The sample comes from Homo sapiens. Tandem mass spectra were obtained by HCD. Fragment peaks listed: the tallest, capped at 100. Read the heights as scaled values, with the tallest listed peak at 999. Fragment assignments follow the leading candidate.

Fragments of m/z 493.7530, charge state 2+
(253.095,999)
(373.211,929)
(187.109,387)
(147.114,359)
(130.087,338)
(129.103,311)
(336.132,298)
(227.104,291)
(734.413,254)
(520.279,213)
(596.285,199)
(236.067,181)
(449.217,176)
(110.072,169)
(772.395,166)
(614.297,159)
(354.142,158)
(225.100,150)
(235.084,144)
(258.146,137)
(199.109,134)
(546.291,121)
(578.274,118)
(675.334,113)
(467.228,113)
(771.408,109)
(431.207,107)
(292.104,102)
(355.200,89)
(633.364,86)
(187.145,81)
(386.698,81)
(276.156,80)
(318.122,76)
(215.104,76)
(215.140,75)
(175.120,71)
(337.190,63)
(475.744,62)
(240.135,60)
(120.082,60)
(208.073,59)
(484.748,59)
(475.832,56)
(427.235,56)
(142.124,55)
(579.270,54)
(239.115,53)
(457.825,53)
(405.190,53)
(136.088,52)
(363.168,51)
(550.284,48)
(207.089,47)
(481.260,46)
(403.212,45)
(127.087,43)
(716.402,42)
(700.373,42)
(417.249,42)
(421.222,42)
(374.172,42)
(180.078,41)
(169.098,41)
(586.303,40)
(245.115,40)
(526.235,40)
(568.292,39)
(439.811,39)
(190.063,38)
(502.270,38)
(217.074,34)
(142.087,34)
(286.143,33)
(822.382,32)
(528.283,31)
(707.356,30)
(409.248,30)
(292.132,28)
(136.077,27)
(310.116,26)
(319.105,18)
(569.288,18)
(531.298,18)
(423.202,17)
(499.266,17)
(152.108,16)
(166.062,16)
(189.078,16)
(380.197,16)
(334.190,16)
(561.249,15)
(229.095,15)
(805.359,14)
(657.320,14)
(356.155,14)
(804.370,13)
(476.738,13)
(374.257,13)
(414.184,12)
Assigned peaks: 147.114 (y1 +K), 276.156 (y2 +E), 373.211 (y3 +P), 520.279 (y4 +F), 633.364 (y5 +L), 734.413 (y6 +T), 253.095 (b2 +N(deam)H), 354.142 (b3 +T), 467.228 (b4 +L), 614.297 (b5 +F), 129.103 (y1-H2O), 130.087 (y1-NH3), 258.146 (y2-H2O), 355.200 (y3-H2O), 502.270 (y4-H2O), 716.402 (y6-H2O), 427.235 (y7-H2O++), 235.084 (b2-H2O), 236.067 (b2-NH3), 336.132 (b3-H2O), 449.217 (b4-H2O), 596.285 (b5-H2O), 822.382 (b7-H2O), 225.100 (a2), 586.303 (a5), 484.748 (prec-H2O++), 187.145 (int(TL-CO)), 199.109 (int(PE-CO)), 215.140 (int(TL)), 227.104 (int(PE)), 239.115 (int(HT)), 374.172 (int(FPE)), 499.266 (int(HTLF)), 110.072 (imm H), 120.082 (imm F)
Best hit: N(deam)HTLFPEK (confidence 0.99)
Chemical formula: C45H67N11O14
Calculated mass: 985.4869 Da
Precursor mass error: +4.6 ppm
Intensity explained: 66%
Cleavages seen: 6 of 7
From protein: Zinc finger protein 281 (ZNF281, Q9Y2X9)
Position in protein: 701-708
Taxon: Homo sapiens
Neutral mass: 985.491 Da